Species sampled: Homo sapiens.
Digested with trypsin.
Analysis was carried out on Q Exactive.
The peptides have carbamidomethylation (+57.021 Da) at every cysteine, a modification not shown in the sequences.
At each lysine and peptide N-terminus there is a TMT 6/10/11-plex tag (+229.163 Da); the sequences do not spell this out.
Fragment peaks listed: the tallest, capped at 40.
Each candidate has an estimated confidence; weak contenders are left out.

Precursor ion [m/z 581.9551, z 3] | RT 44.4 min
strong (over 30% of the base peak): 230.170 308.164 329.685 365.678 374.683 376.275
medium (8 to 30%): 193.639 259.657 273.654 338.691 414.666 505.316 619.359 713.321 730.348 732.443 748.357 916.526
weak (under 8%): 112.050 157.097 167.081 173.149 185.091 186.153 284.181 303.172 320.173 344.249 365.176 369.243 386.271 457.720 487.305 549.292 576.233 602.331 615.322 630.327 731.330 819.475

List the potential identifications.
1. RCS[Phospho]DPSLNEK (prob. 0.99)

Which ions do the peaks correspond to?
365.678,b4-H3PO4^2+
230.170,whole tag
376.275,y1
308.164,b3-H3PO4^2+
916.526,y6
619.359,y3
505.316,y2
730.348,b4-H3PO4
414.666,b4^2+
732.443,y4
273.654,b2^2+
193.639,b1^2+
819.475,y5
386.271,b1
615.322,b3-H3PO4
487.305,y2-H2O
457.720,b6-H3PO4^2+
602.331,y3-NH3
157.097,internal PS-CO
185.091,internal PS
549.292,p-H3PO4^3+
167.081,internal PS-H2O

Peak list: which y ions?
y1, y2, y3, y4, y5 and y6.

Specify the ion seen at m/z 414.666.
At m/z 414.666 the ion is b4^2+, which denotes the first 4 residues (RCSD), charge 2+.